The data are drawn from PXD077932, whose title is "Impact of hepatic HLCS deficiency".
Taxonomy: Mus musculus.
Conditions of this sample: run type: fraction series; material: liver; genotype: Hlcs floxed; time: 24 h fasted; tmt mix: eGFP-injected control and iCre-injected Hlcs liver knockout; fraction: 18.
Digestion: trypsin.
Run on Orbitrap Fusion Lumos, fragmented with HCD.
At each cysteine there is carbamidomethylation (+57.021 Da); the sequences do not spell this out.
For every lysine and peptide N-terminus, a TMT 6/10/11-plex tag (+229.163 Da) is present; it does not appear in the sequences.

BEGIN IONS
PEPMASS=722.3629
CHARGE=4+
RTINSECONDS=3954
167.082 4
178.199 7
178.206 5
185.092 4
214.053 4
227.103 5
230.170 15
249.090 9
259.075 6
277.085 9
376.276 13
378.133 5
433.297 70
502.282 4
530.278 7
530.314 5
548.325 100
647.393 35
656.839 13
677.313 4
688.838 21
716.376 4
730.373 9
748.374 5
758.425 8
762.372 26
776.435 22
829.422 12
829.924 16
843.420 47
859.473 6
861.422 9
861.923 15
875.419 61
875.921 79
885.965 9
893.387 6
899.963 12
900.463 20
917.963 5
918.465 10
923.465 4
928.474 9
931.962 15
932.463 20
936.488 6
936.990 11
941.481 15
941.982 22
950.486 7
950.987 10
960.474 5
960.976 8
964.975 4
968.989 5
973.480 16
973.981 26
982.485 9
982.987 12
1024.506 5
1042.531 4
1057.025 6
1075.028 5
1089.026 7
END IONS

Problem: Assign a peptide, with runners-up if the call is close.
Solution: GNEM(ox)SEVLRDFPELTM(ox)EVDGK - confident, 99%

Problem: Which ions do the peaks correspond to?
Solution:
- 227.10: internal-PE
- 230.17: whole tag
- 249.09: internal-TM(ox)
- 259.08: internal-EM(ox)-H2O
- 277.09: internal-EM(ox)
- 376.28: y(1)
- 378.13: internal-TM(ox)E
- 433.30: y(2)
- 502.28: a(3)
- 530.28: b(3)
- 530.31: y(3)-H2O
- 548.33: y(3)
- 647.39: y(4)
- 677.31: b(4)
- 688.84: b(10) 2+
- 758.43: y(5)-H2O
- 762.37: b(11) 2+
- 776.44: y(5)
- 859.47: y(6)-CH4SO
- 875.42: b(13) 2+
- 875.92: b(13) 2+ 13C
- 893.39: b(6)
- 923.47: y(6)
- 931.96: b(14) 2+
- 932.46: b(14) 2+ 13C
- 973.48: b(15)-H2O 2+
- 973.98: b(15)-NH3 2+
- 982.49: b(15) 2+
- 982.99: b(15) 2+ 13C